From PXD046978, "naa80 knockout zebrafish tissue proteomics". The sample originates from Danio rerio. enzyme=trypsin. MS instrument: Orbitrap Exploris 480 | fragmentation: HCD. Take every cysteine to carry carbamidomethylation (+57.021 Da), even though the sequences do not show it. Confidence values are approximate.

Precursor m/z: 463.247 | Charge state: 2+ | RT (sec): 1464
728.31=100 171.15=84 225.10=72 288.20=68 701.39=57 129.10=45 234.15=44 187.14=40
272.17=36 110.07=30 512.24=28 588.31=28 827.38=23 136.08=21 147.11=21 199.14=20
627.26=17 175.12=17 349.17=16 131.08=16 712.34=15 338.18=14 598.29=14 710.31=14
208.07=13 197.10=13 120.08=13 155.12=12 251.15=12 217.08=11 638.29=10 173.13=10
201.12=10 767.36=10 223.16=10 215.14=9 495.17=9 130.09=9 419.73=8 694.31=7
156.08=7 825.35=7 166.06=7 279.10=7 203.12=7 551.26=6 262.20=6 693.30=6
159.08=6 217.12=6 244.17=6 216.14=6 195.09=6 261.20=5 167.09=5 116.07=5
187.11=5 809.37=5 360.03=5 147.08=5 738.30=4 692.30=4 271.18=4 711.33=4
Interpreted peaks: y(1) (175.12) | y(2) (288.20) | y(5) (588.31) | y(6) (701.39) | y(7)++ (419.73) | b(2) (225.10) | b(3) (338.18) | b(6) (638.29) | y(2)-NH3 (271.18) | a(2) (197.10) | imm(H) (110.07)
Top candidate: SHLNADIR
How sure: very high
Bond coverage: 5 of 7; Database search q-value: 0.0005